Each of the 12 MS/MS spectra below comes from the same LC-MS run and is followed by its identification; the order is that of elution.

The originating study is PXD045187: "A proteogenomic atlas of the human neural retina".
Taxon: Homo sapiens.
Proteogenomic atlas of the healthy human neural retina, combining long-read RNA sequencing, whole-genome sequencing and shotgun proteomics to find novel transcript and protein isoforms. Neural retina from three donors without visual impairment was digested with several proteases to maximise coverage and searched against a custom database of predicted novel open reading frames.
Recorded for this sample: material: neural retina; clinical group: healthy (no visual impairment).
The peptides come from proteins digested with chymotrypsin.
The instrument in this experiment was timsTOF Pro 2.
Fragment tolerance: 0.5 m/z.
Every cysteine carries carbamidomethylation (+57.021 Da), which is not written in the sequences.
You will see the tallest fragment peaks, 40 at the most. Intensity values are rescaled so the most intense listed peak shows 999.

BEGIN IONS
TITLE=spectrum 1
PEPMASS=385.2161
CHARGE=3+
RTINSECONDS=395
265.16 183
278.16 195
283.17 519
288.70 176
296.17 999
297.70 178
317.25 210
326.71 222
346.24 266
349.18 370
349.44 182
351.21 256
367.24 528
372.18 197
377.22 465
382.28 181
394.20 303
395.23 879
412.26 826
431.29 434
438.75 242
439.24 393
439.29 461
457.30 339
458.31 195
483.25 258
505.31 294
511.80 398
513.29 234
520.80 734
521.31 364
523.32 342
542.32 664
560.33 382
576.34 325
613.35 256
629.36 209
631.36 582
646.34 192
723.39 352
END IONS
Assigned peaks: 296.17 b3; 395.23 b4; 631.36 y6; 377.22 b4-H2O; 431.29 y4; 511.80 b10++; 560.33 y5; 723.39 b7; 523.32 b5; 505.31 b5-H2O; 613.35 y6-H2O; 438.75 b9-H2O++; 317.25 y3; 278.16 b3-H2O; 297.70 b6++; 288.70 b6-H2O++
Top hit: HGTVKAENGKL
Confidence: 99%

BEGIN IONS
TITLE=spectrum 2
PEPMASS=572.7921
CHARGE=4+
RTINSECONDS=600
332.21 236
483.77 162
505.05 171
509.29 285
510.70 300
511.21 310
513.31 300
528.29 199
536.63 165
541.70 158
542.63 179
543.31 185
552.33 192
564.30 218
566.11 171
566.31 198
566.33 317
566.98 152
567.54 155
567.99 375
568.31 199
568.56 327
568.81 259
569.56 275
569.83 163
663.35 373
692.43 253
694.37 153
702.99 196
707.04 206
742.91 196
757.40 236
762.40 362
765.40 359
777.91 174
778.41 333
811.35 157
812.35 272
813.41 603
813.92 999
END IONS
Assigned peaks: 813.41 b15++; 663.35 y6; 762.40 y14++; 765.40 b7; 568.56 p-H2O++++; 566.33 y5; 332.21 y6++; 707.04 y19+++; 694.37 b6
Top hit: GIKHEEAPGHRPTTNPNASKF
Confidence: 90%

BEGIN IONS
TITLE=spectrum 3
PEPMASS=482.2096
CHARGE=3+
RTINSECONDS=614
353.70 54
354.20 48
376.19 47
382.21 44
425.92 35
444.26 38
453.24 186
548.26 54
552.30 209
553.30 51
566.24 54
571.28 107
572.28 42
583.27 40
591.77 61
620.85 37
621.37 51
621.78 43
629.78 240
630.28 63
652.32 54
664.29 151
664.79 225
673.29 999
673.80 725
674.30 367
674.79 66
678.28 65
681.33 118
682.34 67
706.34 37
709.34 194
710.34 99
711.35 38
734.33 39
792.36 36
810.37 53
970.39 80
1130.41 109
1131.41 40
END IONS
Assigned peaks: 673.29 y10++; 629.78 y9++; 552.30 y4; 453.24 y3; 664.29 y5-NH3 or y10-H2O++; 681.33 y5; 1130.41 y8; 970.39 y7; 682.34 y5 iso1; 810.37 y6; 553.30 y4 iso1; 1131.41 y8 iso1; 620.85 y9-H2O++; 792.36 y6-H2O
Top hit: VSKCCEEVRDY
Confidence: 99%

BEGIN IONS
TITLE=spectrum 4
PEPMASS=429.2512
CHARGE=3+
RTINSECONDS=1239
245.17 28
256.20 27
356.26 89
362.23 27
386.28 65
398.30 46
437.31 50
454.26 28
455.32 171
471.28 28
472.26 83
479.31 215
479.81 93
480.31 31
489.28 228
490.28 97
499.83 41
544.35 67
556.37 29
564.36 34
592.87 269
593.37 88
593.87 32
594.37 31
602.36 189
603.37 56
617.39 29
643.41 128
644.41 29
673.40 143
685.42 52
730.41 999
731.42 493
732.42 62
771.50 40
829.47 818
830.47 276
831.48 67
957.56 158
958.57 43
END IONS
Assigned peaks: 730.41 y6; 829.47 y7; 731.42 y6 iso1; 830.47 y7 iso1; 592.87 y11++; 489.28 y3; 479.31 y8++; 602.36 y4; 957.56 y8; 673.40 y5; 490.28 y3 iso1; 472.26 y3-NH3; 603.37 y4 iso1; 958.57 y8 iso1; 564.36 y10++; 556.37 b6; 454.26 b10-H2O++; 471.28 y3-H2O; 245.17 y3++
Top hit: TGAVKVGAIQRW
Confidence: 99%

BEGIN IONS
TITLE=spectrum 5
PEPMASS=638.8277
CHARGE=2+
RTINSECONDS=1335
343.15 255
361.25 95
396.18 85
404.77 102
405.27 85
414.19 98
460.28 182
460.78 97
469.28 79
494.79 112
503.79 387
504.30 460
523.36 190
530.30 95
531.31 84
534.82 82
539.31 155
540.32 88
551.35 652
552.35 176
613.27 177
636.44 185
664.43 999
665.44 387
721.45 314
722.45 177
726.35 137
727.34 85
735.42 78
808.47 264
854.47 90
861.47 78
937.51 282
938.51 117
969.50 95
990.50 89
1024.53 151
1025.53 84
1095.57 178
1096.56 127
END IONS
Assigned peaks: 664.43 b6; 551.35 b5; 665.44 b6 iso1; 721.45 b7; 937.51 b9; 808.47 b8; 523.36 a5; 636.44 a6; 1095.57 b11; 722.45 b7 iso1; 613.27 y6; 552.35 b5 iso1; 1024.53 b10; 726.35 y7; 1096.56 b11 iso1; 938.51 b9 iso1; 404.77 b8++; 361.25 b7++; 1025.53 b10 iso1; 469.28 y4
Top hit: RSPPLIGSESAY
Confidence: 99%

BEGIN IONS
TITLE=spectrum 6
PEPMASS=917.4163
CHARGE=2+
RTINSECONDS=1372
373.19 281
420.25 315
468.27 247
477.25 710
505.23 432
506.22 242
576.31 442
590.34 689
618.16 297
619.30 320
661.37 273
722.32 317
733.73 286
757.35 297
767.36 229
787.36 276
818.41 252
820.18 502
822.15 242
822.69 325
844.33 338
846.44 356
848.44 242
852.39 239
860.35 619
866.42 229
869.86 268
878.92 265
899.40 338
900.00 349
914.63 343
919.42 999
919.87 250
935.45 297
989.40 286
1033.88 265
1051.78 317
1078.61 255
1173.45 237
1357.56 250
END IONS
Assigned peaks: 477.25 y6; 590.34 y7; 860.35 b8; 846.44 y11; 420.25 y5; 661.37 y8; 1357.56 b14; 1173.45 b12
Top hit: (ac)-ADRDSGSEQGGAALGSGGSL
Confidence: 90%

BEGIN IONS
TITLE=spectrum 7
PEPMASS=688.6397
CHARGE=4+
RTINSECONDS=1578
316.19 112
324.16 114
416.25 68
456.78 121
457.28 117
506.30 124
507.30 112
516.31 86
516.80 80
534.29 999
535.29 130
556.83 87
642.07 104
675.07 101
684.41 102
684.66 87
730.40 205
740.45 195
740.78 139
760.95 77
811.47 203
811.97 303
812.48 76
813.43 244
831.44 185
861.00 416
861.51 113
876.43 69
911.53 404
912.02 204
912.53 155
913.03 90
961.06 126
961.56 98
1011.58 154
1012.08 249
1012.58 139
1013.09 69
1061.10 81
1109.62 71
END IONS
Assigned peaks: 534.29 b5; 861.00 y15++; 911.53 y16++; 1012.08 y18++; 813.43 b8-H2O; 730.40 b7 or b14++; 811.47 y14++; 740.45 y20+++; 831.44 b8; 535.29 b5 iso1; 961.06 y17++; 506.30 a5; 324.16 b3; 316.19 b6++; 684.41 p-H2O++++; 675.07 y18+++; 516.31 b5-H2O or b10++; 1061.10 y19++; 760.95 y13++; 1109.62 y20++; 416.25 b8++
Top hit: HGEPIPVTVTVTNNTEKTVKKIKAF
Confidence: 90%

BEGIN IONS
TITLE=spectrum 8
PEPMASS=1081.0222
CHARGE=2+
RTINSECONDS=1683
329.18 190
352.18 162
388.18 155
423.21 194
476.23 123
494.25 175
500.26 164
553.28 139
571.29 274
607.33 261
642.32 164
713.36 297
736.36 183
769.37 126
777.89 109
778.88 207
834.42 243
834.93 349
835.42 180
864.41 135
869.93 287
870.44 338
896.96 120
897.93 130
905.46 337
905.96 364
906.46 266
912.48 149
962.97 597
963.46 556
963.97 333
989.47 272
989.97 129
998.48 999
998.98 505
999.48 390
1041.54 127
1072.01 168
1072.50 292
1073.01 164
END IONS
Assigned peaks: 998.48 b19++; 962.97 b18++; 905.46 b17++; 713.36 b7; 869.93 b16++; 571.29 b5; 607.33 y6; 834.42 b15++; 423.21 y4; 736.36 y7; 494.25 y5; 1072.01 p-H2O++; 500.26 b4; 642.32 b6; 352.18 y3; 912.48 b9; 553.28 b5-H2O; 864.41 y8; 476.23 y5-H2O; 777.89 b14++
Top hit: EEQLAAAKAQQEQELAADAF
Confidence: 99%

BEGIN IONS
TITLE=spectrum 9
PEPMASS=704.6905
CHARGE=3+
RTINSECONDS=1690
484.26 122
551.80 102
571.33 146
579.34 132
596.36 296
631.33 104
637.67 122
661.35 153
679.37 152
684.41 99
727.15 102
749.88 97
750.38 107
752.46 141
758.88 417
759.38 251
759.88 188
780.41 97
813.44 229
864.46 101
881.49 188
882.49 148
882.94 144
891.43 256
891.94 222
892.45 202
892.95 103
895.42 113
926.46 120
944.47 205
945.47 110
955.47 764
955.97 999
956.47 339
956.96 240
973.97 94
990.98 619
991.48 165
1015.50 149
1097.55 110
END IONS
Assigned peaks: 955.97 b17++; 990.98 b18++; 758.88 b13++; 596.36 y6; 813.44 b7; 944.47 b8; 881.49 y8; 1015.50 b9; 571.33 b5; 752.46 y7; 579.34 y6-NH3; 926.46 b8-H2O or y17-H2O++; 945.47 b8 iso1; 1097.55 y10; 551.80 b10++; 864.46 y8-NH3; 684.41 b6; 749.88 b13-H2O++
Top hit: ELAKEIEMASEERPPAQAL
Confidence: 99%

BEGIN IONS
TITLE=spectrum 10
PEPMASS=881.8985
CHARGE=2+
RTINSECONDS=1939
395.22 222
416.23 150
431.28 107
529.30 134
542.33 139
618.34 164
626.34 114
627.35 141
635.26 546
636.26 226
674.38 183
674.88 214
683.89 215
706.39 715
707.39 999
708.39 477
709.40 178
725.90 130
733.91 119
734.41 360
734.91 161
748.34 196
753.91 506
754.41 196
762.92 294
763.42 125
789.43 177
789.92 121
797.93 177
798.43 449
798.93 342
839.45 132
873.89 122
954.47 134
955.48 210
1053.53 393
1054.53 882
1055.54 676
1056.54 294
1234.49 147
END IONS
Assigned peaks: 635.26 y6; 636.26 y6 iso1; 748.34 y7; 674.38 y12++; 789.43 y14++; 416.23 b4; 1234.49 y11; 627.35 b6-NH3; 529.30 b5; 626.34 b6-H2O; 431.28 y8++
Top hit: GQMVIDEELLGDGHSY
Confidence: 90%

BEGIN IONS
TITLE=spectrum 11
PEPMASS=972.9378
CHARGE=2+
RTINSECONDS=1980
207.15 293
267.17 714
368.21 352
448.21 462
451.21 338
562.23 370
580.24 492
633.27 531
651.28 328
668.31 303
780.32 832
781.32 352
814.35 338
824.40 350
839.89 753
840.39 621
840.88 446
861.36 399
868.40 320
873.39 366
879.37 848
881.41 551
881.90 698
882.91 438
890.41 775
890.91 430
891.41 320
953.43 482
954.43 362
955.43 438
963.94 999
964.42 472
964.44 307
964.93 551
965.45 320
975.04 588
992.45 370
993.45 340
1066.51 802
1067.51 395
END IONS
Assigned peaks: 963.94 p-H2O++; 879.37 b8; 780.32 b7; 1066.51 y9; 267.17 y2; 633.27 b6-H2O; 580.24 b5; 953.43 y8; 861.36 b8-H2O; 1067.51 y9 iso1; 562.23 b5-H2O; 992.45 b9; 954.43 y8 iso1; 368.21 y3; 781.32 b7 iso1; 824.40 y7; 451.21 b4; 651.28 b6; 668.31 y6; 207.15 a2
Top hit: SFDTEAEVLERANDTTF
Confidence: 99%

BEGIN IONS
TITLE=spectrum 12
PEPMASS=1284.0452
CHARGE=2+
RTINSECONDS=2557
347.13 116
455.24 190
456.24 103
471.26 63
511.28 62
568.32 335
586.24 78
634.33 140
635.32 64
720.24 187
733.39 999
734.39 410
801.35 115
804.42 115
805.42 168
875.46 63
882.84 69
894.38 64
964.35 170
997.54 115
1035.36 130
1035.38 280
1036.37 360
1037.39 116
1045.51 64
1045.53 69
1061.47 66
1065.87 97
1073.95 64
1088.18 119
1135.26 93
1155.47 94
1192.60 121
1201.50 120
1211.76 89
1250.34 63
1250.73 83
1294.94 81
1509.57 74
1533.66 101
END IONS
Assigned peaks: 733.39 y6; 734.39 y6 iso1; 1035.38 b10; 720.24 b7; 964.35 b9; 1201.50 b12-H2O; 347.13 b3; 804.42 y7; 875.46 y8
Top hit: DACSGNDPFAPSEGSAEAAPELDLF
Confidence: 90%